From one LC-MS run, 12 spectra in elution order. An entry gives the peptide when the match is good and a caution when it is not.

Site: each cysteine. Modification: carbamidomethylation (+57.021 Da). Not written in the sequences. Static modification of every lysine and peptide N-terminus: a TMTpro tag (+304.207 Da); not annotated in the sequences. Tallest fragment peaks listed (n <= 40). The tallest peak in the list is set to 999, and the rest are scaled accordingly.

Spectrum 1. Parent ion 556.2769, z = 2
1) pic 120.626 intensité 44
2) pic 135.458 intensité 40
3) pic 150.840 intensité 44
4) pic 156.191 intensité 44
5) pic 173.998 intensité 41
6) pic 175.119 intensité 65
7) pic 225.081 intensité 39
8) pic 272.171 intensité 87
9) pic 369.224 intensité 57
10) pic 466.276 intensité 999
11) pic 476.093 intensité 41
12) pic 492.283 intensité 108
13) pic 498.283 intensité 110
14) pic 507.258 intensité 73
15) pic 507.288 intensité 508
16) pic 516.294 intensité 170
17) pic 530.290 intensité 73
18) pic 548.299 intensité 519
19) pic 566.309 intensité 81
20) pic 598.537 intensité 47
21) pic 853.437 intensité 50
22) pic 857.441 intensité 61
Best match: SSS[Phospho]PPPR (confidence 0.80) / S[Phospho]SSPPPR (confidence 0.10) / SS[Phospho]SPPPR (confidence 0.05)
Too few site-determining ions to place the modification firmly.
Measured neutral mass: 1110.539 Da
Peak assignments, taking the likeliest candidate: [(175.119, "y1"), (272.171, "y2"), (369.224, "y3"), (466.276, "y4"), (548.299, "b3-H3PO4"), (507.288, "precursor-H3PO4^2")]

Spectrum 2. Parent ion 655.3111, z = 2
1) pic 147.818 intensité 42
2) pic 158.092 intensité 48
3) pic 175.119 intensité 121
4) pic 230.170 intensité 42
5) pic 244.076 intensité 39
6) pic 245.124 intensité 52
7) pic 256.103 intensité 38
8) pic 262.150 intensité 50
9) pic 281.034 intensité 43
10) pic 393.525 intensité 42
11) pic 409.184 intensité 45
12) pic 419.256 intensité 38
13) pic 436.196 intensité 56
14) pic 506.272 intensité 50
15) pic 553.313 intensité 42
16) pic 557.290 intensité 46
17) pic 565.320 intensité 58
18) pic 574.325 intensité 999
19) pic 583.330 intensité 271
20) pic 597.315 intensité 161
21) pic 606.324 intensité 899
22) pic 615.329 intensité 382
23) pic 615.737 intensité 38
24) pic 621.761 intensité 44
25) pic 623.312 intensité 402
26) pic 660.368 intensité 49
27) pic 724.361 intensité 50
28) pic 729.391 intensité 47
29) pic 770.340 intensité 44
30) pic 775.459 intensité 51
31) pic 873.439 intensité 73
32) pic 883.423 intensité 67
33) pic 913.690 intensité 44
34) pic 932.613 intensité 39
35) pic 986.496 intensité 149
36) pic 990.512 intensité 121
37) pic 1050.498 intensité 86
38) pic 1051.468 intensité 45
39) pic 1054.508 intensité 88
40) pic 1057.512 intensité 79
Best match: NS[Phospho]TTIM[Oxidation]SR (confidence 0.98)
Theoretical neutral mass: 1308.6070 Da | Precursor error: +0.5 ppm | Intensity explained: 37% | Measured neutral mass: 1308.608 Da
Peak assignments: [(175.119, "y1"), (262.150, "y2"), (409.184, "y3"), (623.312, "y5"), (724.361, "y6"), (419.256, "b1"), (158.092, "y1-NH3"), (245.124, "y2-NH3"), (660.368, "y6-CH4SO"), (770.340, "b4-H2O"), (883.423, "b5-H2O"), (606.324, "precursor-H3PO4^2")]

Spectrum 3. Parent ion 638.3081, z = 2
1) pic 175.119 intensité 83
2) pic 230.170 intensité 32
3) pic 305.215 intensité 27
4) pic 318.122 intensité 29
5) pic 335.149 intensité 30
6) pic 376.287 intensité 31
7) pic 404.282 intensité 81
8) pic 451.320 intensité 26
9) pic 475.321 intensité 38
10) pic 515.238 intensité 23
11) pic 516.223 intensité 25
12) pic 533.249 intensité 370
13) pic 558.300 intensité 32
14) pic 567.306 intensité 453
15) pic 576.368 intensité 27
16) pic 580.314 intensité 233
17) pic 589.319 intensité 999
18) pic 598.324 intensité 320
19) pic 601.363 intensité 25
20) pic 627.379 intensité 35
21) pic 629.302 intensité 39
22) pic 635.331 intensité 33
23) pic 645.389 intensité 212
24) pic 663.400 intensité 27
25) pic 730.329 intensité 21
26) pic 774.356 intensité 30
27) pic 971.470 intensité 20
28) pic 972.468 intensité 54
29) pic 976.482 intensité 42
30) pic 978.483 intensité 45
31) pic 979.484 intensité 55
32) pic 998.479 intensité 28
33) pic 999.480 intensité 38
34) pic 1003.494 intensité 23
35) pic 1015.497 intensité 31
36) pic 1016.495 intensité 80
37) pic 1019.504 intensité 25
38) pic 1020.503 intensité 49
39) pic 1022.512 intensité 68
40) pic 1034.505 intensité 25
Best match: VATS[Phospho]PTCR (confidence 0.99)
Theoretical neutral mass: 1274.6015 Da | Precursor error: +0.1 ppm | Intensity explained: 53% | Measured neutral mass: 1274.602 Da
Peak assignments: [(175.119, "y1"), (335.149, "y2"), (533.249, "y4"), (404.282, "b1"), (475.321, "b2"), (576.368, "b3"), (318.122, "y2-NH3"), (515.238, "y4-H2O"), (516.223, "y4-NH3"), (774.356, "y7-H3PO4"), (645.389, "b4-H3PO4"), (376.287, "a1"), (589.319, "precursor-H3PO4^2"), (629.302, "precursor-H2O^2"), (305.215, "whole tag")]

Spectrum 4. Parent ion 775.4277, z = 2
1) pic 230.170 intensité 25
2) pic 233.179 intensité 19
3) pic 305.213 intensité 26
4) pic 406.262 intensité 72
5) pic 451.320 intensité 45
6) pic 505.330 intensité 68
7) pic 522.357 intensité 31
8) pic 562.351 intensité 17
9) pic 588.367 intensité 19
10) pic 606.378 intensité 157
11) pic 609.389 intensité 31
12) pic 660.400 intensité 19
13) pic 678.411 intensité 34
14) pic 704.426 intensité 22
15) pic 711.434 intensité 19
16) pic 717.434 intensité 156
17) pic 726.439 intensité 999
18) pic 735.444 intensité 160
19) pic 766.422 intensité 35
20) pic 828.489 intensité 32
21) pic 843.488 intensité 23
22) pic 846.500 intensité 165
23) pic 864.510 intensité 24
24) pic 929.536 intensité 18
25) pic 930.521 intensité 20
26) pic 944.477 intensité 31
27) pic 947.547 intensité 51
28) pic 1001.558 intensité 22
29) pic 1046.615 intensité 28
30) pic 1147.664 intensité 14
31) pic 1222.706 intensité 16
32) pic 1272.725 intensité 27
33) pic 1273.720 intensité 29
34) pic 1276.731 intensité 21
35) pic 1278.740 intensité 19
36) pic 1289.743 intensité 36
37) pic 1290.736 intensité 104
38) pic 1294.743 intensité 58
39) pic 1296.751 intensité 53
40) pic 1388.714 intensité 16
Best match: TVTPAS[Phospho]SAK (confidence 0.98)
Theoretical neutral mass: 1548.8410 Da | Precursor error: -0.1 ppm | Intensity explained: 67% | Measured neutral mass: 1548.841 Da
Peak assignments: [(451.320, "y1"), (522.357, "y2"), (609.389, "y3"), (944.477, "y6"), (406.262, "b1"), (505.330, "b2"), (606.378, "b3"), (678.411, "y4-H3PO4"), (846.500, "y6-H3PO4"), (947.547, "y7-H3PO4"), (1046.615, "y8-H3PO4"), (588.367, "b3-H2O"), (843.488, "b6-H3PO4"), (930.521, "b7-H3PO4"), (1001.558, "b8-H3PO4"), (726.439, "precursor-H3PO4^2"), (766.422, "precursor-H2O^2"), (305.213, "whole tag")]

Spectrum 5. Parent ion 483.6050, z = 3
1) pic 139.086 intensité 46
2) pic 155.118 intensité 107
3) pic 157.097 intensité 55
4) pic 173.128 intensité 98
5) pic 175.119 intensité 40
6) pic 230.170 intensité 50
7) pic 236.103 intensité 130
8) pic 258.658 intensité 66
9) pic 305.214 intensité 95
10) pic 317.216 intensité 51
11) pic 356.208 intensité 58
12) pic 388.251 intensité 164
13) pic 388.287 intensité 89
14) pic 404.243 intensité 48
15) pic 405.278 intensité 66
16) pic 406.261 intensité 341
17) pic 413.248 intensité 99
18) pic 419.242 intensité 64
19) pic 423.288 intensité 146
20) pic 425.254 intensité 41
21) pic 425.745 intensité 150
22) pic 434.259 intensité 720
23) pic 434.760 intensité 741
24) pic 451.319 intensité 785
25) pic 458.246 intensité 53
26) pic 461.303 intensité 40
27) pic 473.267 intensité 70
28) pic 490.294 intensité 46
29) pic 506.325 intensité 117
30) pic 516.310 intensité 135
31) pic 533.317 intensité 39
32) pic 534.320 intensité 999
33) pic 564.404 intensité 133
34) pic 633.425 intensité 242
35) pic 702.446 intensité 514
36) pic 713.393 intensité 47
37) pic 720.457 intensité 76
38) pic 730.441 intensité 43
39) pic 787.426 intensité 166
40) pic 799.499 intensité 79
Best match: TQPSS[Phospho]LK (confidence 0.95)
Theoretical neutral mass: 1447.7933 Da | Precursor error: -0.1 ppm | Intensity explained: 46% | Measured neutral mass: 1447.793 Da
Peak assignments: [(451.319, "y1"), (564.404, "y2"), (458.246, "y5^2"), (406.261, "b1"), (534.320, "b2"), (633.425, "y3-H3PO4"), (713.393, "y3-H2O"), (317.216, "y3-H3PO4^2"), (720.457, "y4-H3PO4"), (516.310, "b2-H2O"), (787.426, "b5-H3PO4"), (506.325, "a2"), (305.214, "whole tag")]

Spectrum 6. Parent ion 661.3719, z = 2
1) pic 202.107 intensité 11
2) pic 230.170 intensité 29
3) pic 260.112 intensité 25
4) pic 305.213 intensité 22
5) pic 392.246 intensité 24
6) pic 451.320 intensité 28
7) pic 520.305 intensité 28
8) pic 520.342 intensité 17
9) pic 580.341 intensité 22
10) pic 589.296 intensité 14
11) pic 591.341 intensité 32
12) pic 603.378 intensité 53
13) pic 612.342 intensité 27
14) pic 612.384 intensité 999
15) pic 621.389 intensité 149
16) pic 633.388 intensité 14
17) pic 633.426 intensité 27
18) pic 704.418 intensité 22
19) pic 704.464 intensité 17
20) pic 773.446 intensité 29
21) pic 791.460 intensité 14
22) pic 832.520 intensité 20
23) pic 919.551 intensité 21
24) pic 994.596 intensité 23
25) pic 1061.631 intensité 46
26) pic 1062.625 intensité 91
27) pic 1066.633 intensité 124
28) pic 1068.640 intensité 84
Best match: SGAALS[Phospho]K (confidence 0.99)
Theoretical neutral mass: 1320.7300 Da | Precursor error: -0.5 ppm | Intensity explained: 62% | Measured neutral mass: 1320.729 Da
Peak assignments: [(451.320, "y1"), (392.246, "b1"), (520.305, "b3"), (591.341, "b4"), (520.342, "y2-H3PO4"), (633.426, "y3-H3PO4"), (704.464, "y4-H3PO4"), (832.520, "y6-H3PO4"), (773.446, "b6-H3PO4"), (612.384, "precursor-H3PO4^2"), (305.213, "whole tag")]

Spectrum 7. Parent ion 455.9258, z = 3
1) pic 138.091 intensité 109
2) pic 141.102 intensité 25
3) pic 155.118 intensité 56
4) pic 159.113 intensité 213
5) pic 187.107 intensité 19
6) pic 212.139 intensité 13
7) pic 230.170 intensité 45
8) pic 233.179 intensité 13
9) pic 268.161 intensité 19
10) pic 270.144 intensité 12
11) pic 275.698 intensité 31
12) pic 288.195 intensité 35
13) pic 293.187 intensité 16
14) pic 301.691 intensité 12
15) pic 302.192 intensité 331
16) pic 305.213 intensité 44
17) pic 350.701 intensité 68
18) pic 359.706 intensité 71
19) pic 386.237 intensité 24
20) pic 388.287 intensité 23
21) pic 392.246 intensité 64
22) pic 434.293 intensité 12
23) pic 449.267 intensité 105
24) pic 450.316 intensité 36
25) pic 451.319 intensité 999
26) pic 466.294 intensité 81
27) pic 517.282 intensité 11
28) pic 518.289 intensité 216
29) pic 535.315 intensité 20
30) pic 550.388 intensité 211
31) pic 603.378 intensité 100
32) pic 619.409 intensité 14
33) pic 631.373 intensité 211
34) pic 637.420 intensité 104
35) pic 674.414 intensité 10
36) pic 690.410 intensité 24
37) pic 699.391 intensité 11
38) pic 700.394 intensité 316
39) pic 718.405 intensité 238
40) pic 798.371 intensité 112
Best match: SGS[Phospho]ISVK (confidence 0.99)
Theoretical neutral mass: 1364.7562 Da | Precursor error: -0.4 ppm | Intensity explained: 64% | Measured neutral mass: 1364.756 Da
Peak assignments: [(451.319, "y1"), (550.388, "y2"), (275.698, "y2^2"), (637.420, "y3"), (392.246, "b1"), (449.267, "b2"), (434.293, "y1-NH3"), (619.409, "y3-H2O"), (518.289, "b3-H3PO4"), (631.373, "b4-H3PO4"), (718.405, "b5-H3PO4"), (798.371, "b5-H2O"), (159.113, "int(SV-CO)"), (187.107, "int(SV)"), (305.213, "whole tag")]

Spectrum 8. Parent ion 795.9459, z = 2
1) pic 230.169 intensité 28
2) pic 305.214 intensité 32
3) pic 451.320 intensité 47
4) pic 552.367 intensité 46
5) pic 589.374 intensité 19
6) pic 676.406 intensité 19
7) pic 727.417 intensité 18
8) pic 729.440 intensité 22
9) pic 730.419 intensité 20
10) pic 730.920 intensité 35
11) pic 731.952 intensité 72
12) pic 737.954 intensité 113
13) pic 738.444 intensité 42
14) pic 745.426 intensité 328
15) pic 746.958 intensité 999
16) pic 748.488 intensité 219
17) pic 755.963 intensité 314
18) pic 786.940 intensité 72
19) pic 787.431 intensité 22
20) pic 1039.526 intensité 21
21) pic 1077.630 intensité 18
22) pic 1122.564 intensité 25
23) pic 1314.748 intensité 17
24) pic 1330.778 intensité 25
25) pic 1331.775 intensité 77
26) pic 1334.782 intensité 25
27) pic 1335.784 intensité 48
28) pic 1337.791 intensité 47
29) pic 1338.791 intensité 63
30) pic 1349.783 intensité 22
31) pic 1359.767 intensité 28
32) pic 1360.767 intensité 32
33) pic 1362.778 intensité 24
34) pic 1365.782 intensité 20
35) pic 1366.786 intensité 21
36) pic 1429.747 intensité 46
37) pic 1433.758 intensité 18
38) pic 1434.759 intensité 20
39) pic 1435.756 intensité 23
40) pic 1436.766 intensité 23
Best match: QRSS[Phospho]PVTK (confidence 0.98)
Theoretical neutral mass: 1589.8788 Da | Precursor error: -0.9 ppm | Intensity explained: 59% | Measured neutral mass: 1589.877 Da
Peak assignments: [(451.320, "y1"), (552.367, "y2"), (748.488, "y4"), (589.374, "b2"), (676.406, "b3"), (1039.526, "b6"), (745.426, "b4-H3PO4"), (1122.564, "b7-H2O"), (746.958, "precursor-H3PO4^2"), (786.940, "precursor-H2O^2"), (787.431, "precursor-NH3^2"), (305.214, "whole tag")]

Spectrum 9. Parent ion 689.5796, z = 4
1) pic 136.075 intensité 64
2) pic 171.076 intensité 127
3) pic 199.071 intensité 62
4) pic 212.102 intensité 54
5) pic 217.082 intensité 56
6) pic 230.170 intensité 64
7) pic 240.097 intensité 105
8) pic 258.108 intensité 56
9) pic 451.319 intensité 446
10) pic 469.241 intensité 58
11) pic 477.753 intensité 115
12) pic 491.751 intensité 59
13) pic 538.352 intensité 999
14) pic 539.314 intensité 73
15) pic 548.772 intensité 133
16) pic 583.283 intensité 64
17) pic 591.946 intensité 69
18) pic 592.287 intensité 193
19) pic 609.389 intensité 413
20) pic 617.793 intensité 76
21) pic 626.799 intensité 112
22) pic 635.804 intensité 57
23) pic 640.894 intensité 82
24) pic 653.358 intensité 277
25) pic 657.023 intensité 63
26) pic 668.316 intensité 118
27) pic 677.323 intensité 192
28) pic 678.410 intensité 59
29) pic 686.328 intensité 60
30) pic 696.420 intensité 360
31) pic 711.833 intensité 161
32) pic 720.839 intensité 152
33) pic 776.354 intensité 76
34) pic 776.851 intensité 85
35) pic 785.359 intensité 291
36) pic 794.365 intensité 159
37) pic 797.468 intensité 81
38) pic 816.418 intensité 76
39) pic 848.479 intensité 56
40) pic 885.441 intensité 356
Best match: SFNYS[Phospho]PNSSTSEVSSTSASK (confidence 0.90)
Theoretical neutral mass: 2754.2882 Da | Precursor error: +0.4 ppm | Intensity explained: 57% | Measured neutral mass: 2754.289 Da
Peak assignments: [(451.319, "y1"), (538.352, "y2"), (609.389, "y3"), (696.420, "y4"), (797.468, "y5"), (539.314, "b2"), (653.358, "b3"), (816.418, "b4"), (678.410, "y4-H2O"), (477.753, "y7-NH3^2"), (885.441, "b5-H3PO4"), (199.071, "int(SE-H2O)"), (212.102, "int(PN)"), (217.082, "int(SE)"), (136.075, "imm. Y")]

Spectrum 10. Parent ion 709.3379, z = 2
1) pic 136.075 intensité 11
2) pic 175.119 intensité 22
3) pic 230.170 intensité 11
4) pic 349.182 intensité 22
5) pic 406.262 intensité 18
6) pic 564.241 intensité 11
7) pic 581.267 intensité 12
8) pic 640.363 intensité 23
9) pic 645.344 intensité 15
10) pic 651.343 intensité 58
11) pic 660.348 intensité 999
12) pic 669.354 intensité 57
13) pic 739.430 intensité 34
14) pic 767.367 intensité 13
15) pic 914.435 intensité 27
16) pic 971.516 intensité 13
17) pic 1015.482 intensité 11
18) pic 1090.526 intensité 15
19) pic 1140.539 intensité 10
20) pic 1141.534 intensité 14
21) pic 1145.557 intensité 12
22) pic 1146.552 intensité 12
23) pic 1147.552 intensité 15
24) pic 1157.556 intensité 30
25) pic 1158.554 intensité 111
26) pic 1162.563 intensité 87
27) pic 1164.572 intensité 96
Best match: TFSVYS[Phospho]SSR (confidence 0.95)
Theoretical neutral mass: 1416.6611 Da | Precursor error: +0.1 ppm | Intensity explained: 68% | Measured neutral mass: 1416.661 Da
Peak assignments: [(175.119, "y1"), (349.182, "y3"), (406.262, "b1"), (640.363, "b3"), (739.430, "b4"), (581.267, "y5-H3PO4"), (767.367, "y7-H3PO4"), (914.435, "y8-H3PO4"), (971.516, "b6-H3PO4"), (660.348, "precursor-H3PO4^2"), (136.075, "imm. Y")]

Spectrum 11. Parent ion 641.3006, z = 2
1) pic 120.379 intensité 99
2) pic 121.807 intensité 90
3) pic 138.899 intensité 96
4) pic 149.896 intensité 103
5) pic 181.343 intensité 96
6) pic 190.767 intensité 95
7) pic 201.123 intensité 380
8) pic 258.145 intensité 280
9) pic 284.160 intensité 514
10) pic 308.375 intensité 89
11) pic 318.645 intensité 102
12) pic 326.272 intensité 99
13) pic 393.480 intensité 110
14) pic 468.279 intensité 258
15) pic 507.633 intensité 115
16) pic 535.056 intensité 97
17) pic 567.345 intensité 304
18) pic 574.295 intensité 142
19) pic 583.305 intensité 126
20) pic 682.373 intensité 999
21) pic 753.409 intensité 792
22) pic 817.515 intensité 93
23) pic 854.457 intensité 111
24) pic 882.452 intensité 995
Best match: YVDAETS[Phospho]L (confidence 0.95)
Theoretical neutral mass: 1280.5862 Da | Precursor error: +0.3 ppm | Intensity explained: 62% | Measured neutral mass: 1280.587 Da
Peak assignments: [(468.279, "b1"), (567.345, "b2"), (682.373, "b3"), (753.409, "b4"), (882.452, "b5"), (201.123, "y2-H3PO4"), (854.457, "a5")]

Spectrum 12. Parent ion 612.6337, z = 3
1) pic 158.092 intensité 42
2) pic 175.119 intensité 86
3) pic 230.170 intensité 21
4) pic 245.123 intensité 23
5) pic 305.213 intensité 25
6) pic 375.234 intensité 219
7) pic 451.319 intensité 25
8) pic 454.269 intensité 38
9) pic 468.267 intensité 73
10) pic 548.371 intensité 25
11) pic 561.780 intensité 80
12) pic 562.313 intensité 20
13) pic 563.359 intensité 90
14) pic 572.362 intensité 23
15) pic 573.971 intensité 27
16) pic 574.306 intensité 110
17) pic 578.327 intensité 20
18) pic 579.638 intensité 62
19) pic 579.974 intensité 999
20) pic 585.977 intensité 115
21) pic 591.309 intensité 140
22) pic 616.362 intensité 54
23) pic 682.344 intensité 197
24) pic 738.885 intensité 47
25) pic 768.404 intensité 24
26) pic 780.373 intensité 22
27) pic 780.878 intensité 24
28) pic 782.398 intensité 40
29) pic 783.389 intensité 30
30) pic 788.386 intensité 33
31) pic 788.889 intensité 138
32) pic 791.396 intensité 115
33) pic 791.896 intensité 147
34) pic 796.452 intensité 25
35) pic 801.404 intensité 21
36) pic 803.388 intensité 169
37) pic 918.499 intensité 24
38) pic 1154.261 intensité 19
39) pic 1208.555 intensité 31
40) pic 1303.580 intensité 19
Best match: LES[Phospho]YRPDTDLSR (confidence 0.99)
Theoretical neutral mass: 1834.8787 Da | Precursor error: +0.3 ppm | Intensity explained: 67% | Measured neutral mass: 1834.879 Da
Peak assignments: [(175.119, "y1"), (375.234, "y3"), (591.309, "y5"), (803.388, "y7"), (561.780, "y9^2"), (158.092, "y1-NH3"), (245.123, "y2-NH3"), (616.362, "b3-H3PO4"), (468.267, "b5-H3PO4^2"), (574.306, "b7-H3PO4^2"), (682.344, "b9-H3PO4^2"), (738.885, "b10-H3PO4^2"), (782.398, "b11-H3PO4^2"), (579.974, "precursor-H3PO4^3"), (305.213, "whole tag")]

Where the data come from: The biological source of the sample is Homo sapiens. Sample details: run type: fraction series; extract: Fe-NTA phosphopeptide enrichment; fraction: 24. Cleaved with trypsin. Measured on Orbitrap Ascend (HCD).